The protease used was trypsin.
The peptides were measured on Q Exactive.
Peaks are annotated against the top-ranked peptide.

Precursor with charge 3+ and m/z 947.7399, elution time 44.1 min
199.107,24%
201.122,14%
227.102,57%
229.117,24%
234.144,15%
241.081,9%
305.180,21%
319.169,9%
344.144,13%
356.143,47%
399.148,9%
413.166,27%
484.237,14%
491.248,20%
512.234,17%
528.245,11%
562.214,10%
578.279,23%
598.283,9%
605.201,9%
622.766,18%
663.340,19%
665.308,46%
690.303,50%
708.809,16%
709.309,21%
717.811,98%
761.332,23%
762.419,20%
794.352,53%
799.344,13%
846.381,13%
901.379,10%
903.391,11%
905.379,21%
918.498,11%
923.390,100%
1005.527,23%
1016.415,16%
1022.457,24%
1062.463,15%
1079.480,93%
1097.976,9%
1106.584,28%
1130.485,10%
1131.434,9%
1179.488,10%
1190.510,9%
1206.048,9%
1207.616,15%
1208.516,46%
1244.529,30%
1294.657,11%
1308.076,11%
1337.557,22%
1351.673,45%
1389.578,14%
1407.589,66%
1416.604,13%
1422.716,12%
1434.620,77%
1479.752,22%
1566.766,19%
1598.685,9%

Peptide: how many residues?
Residue count: 27.

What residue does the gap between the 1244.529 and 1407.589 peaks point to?
A difference of 163.060 is observed; it matches tyrosine (Y), residue mass 163.063.

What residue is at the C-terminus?
Lysine (K).

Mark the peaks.
ion	m/z
internal-PE-CO	199.107
a2	201.122
internal-PE	227.102
b2	229.117
y2	234.144
y3	305.180
b3	344.144
internal-PEE	356.143
internal-GPED	399.148
b4-H2O	413.166
y5	491.248
internal-PEEGV	512.234
y6	578.279
b12²⁺	622.766
y7	665.308
y14-H2O²⁺	708.809
y14-NH3²⁺	709.309
y14²⁺	717.811
y8	794.352
y15²⁺	799.344
b8	846.381
b17-H2O²⁺	901.379
b9	903.391
y9-H2O	905.379
y9	923.390
y10	1022.457
y20²⁺	1062.463
y11	1079.480
y21²⁺	1097.976
y12-H2O	1190.510
y12	1208.516
b12	1244.529
y13	1337.557
b13-H2O	1389.578
b13	1407.589
y14-H2O	1416.604
y14	1434.620

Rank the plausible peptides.
LDDSSEAKGPEDYPEEGVEESSGEASK
ID confidence: high

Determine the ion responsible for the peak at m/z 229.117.
The peak at m/z 229.117 is the ion b2, which here means the first 2 residues (LD), charge 1+.

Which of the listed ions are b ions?
b2, b3, b8, b9, b12 and b13.

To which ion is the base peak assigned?
m/z 923.390 is assigned as y9, that is, the last 9 residues (EESSGEASK), charge 1+.